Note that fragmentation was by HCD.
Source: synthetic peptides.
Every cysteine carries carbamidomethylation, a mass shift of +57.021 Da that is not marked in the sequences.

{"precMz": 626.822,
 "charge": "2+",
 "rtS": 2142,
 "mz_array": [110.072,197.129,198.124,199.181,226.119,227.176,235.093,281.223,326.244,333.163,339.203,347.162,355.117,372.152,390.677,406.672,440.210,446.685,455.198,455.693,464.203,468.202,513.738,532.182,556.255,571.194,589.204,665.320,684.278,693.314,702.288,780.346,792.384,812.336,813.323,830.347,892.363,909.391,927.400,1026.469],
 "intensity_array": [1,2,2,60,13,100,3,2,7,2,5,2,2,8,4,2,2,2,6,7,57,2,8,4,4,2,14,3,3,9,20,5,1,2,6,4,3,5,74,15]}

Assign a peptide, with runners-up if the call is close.
IIVPQLGCHSE
Est. probability: 99%

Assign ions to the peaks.
110.07 → H immonium
197.13 → int VP
198.12 → int PQ-CO
199.18 → a(2)
226.12 → int PQ
227.18 → b(2)
235.09 → y(2)
326.24 → b(3)
339.20 → int PQL
355.12 → int GCH
372.15 → y(3)
406.67 → y(7)-H2O++
455.20 → y(8)-H2O++
455.69 → y(8)-NH3++
464.20 → y(8)++
468.20 → int LGCH
513.74 → y(9)++
532.18 → y(4)
556.26 → int PQLGC
571.19 → y(5)-H2O
589.20 → y(5)
684.28 → y(6)-H2O
693.31 → int PQLGCH
702.29 → y(6)
812.34 → y(7)-H2O
813.32 → y(7)-NH3
830.35 → y(7)
909.39 → y(8)-H2O
927.40 → y(8)
1026.47 → y(9)

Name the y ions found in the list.
y2, y3, y4, y5, y6, y7, y8 and y9.

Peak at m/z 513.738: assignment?
The peak at m/z 513.738 is y(9)++: the last 9 residues (VPQLGCHSE), charge 2+.

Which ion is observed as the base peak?
The ion b(2) gives the peak at m/z 227.176; it corresponds to the first 2 residues (II), charge 1+.